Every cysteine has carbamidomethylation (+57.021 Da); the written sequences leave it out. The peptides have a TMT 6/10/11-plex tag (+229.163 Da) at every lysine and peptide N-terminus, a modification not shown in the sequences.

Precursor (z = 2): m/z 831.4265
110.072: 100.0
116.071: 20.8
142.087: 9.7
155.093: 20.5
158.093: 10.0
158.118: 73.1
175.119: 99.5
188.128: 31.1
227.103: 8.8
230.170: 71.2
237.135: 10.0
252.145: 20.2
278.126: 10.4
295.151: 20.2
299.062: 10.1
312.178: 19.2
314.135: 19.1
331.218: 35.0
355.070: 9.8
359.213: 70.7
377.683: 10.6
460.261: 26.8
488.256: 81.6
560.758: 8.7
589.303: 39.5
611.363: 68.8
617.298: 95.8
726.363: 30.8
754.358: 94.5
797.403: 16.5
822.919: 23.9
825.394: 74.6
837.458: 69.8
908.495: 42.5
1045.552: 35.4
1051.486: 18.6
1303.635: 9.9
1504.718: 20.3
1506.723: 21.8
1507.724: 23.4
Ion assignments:
  175.12 y1 +R
  312.18 y2 +H
  611.36 y5 +SIV
  837.46 y7 +PE
  908.50 y8 +A
  1045.55 y9 +H
  1303.64 y11 +EE
  359.21 b1 +E
  488.26 b2 +E
  617.30 b3 +E
  754.36 b4 +H
  825.39 b5 +A
  1051.49 b7 +PE
  158.09 y1-NH3
  295.15 y2-NH3
  560.76 b8-H2O^2+
  331.22 a1
  460.26 a2
  589.30 a3
  726.36 a4
  797.40 a5
  822.92 prec-NH3^2+
  227.10 int(PE)
  237.14 int(VH)
  314.14 int(PES)
  110.07 imm(H)
  230.17 whole tag
Candidate peptides:
* EEEHAPESIVHR - 99%
Modifications: only the fixed ones
Molecular formula: C68[13C]4H113N20[15N]O24
Calculated monoisotopic mass: 1660.8372 Da
Precursor error: +0.8 ppm
Backbone bonds with an ion: 8 of 11
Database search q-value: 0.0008
Source protein: Cardiomyopathy-associated protein 5 (Cmya5, Q70KF4)
Organism: Mus musculus
Measured neutral mass: 1660.838 Da
Residues whose order the peaks leave open: P6-E7, S8-V10

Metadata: Source organism: Mus musculus. Experimental condition: strain: C57BL/6 background; material: tibialis anterior muscle; health: mixed: healthy and Duchenne muscular dystrophy models; time: 80 weeks of age; multiplexed genotypes: wild type, mdx, mdx52 (3 mice each); fraction: IEF fraction 72. Proteins were digested with trypsin. Fragment spectra were generated by HCD and measured on Q Exactive.